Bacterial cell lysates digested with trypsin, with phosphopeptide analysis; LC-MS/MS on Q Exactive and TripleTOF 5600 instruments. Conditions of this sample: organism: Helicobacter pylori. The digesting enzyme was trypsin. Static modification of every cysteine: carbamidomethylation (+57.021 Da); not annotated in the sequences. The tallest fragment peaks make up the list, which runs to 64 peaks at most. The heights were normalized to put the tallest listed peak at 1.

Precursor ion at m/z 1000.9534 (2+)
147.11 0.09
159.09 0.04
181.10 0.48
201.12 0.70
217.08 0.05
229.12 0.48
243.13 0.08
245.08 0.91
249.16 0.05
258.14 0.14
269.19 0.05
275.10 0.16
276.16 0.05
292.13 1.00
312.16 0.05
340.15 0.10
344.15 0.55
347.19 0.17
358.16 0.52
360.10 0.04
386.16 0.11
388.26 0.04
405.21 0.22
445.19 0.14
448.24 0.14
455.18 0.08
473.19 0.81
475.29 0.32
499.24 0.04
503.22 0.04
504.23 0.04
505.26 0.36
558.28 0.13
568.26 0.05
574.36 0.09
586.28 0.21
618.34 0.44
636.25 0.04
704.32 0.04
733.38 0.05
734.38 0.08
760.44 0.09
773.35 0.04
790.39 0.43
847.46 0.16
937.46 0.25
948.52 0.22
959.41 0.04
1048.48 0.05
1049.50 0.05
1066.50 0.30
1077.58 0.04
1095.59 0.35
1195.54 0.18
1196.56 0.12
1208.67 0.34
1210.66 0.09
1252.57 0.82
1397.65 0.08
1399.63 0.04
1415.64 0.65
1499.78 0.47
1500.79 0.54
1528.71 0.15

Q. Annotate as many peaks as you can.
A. y1 147.11, y2 276.16, y3 347.19, y4 448.24, y5 505.26, y6 618.34, y7 733.38, y8 790.39, y9 937.46, y10 1066.50, y11 1195.54, y12 1252.57, y13 1415.64, y14 1528.71, b2 229.12, b3 344.15, b4 473.19, b5 586.28, y2-H2O 258.14, y10-H2O 1048.48, y13-H2O 1397.65, b4-H2O 455.18, b5-H2O 568.26, a2 201.12, a4 445.19, a5 558.28, int. DE-CO 217.08, int. EL 243.13, int. DE 245.08, int. IDE-H2O 340.15, int. IDE 358.16

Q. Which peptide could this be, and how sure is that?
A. DIDELYGEEFGDLGTAEK, probability 0.99

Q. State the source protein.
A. Energy transducer TonB (C2842_03025, A0AAC8N023, Helicobacter pylori), residues 213 to 230; the same sequence is also encoded elsewhere (other genes: 36).

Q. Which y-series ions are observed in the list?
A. y1, y2, y3, y4, y5, y6, y7, y8, y9, y10, y11, y12, y13 and y14.

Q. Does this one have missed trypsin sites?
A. It has none.

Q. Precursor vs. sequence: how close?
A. The mass error is +1.2 ppm, as the calculated m/z is 1000.9522.